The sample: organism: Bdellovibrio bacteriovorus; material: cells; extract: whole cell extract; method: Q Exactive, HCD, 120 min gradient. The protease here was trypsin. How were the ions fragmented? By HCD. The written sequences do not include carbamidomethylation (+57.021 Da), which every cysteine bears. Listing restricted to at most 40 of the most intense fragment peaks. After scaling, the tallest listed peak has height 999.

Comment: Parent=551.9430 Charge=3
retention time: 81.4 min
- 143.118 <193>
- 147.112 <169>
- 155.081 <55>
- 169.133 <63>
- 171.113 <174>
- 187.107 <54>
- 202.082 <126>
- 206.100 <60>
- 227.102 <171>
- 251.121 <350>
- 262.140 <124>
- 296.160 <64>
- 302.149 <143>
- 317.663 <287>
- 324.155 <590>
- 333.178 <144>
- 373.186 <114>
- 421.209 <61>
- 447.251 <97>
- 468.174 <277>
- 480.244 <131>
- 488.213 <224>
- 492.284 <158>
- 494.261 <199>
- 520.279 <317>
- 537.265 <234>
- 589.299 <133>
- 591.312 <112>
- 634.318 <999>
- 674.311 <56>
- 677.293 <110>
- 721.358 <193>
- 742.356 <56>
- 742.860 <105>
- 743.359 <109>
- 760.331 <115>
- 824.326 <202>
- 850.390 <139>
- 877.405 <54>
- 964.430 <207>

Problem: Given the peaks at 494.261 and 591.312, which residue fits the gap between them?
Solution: They sit 97.051 apart, and that matches proline (P) (residue mass 97.053).

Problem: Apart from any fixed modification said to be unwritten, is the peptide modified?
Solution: No modifications to list.

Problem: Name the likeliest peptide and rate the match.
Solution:
1. VAPPEPVSNEPGFADK [0.99]

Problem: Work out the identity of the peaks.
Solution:
634.318 y6
324.155 PPE internal
520.279 PPEPV internal
317.663 y6++
537.265 y5
488.213 PGFAD internal
964.430 y9
494.261 b5
143.118 a2
171.113 b2
227.102 PE internal
147.112 y1
333.178 y3
302.149 PGF internal
480.244 y4
202.082 SN internal
262.140 y2
373.186 PGFA internal
591.312 b6
421.209 PPEP internal
742.356 y14++
155.081 PG internal
877.405 y8
187.107 VS internal

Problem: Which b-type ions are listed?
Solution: b2, b5 and b6.

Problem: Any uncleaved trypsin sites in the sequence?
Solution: Missed sites: 0.

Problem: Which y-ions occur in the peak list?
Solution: y1, y2, y3, y4, y5, y6, y8, y9 and y14.

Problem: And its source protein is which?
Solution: TIGR03545 family protein (Bd2946, Q6MJ40, Bdellovibrio bacteriovorus), residues 134 to 149.